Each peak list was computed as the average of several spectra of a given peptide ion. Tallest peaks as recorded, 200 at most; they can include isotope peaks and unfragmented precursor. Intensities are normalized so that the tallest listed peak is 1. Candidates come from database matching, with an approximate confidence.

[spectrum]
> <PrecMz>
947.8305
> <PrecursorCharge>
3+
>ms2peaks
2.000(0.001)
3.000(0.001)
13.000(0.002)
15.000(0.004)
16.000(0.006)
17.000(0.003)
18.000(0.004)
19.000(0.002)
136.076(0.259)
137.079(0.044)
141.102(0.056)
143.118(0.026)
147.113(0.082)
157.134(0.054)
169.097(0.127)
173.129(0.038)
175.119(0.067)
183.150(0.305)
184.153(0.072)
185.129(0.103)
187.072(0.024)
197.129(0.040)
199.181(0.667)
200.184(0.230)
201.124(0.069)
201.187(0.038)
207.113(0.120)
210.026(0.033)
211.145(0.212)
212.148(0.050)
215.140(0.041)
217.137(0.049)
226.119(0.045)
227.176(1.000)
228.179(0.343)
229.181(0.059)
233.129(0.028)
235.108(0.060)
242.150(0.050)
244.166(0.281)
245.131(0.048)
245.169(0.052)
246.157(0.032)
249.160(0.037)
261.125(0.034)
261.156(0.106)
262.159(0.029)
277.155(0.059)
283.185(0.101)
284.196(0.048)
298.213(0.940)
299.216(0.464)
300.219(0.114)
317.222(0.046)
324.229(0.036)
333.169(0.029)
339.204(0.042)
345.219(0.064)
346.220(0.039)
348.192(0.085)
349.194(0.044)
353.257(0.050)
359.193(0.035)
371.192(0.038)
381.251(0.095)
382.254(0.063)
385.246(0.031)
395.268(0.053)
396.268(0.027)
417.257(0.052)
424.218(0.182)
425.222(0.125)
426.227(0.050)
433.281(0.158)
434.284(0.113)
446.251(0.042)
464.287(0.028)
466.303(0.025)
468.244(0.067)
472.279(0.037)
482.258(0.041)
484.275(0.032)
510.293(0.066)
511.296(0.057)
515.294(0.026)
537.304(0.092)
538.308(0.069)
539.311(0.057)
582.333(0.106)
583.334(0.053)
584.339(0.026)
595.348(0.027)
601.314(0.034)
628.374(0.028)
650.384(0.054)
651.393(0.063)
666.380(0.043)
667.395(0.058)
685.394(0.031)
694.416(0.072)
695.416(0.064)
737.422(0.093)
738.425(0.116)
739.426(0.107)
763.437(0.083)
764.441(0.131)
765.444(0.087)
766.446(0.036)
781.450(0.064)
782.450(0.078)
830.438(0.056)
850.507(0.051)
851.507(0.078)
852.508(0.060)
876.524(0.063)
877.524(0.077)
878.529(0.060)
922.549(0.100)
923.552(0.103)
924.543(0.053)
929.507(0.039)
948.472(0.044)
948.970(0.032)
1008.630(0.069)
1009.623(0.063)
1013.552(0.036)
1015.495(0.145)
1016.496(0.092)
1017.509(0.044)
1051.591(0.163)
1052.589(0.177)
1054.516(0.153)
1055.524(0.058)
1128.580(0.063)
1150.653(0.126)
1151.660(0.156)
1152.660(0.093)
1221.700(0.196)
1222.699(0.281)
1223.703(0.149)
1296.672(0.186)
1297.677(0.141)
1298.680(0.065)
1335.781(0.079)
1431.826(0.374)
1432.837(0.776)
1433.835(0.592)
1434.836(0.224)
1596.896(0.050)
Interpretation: LAVSSLEELANGTFLPAIGEIDELDPK
Est. probability: 90%
Modified residues: none | Share of listed intensity explained: 9% | Cleavages seen: 10 of 26 | Residues whose order the peaks leave open: L1-A2, S4-A10, N11-L15, P16-A17, G19-E23
Assigned peaks: y1 147.113 | a2 157.134 | b2 185.129 | y2 244.166 | y2+i 245.169 | b3 284.196 | y3 359.193 | y4 472.279 | b10 1013.552 | y9 1015.495 | y9+i 1016.496 | y9+2i 1017.509 | y10 1128.580 | y12 1296.672 | y12+i 1297.677 | y12+2i 1298.680

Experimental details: The sample comes from Escherichia coli. Peptide fragmentation: HCD.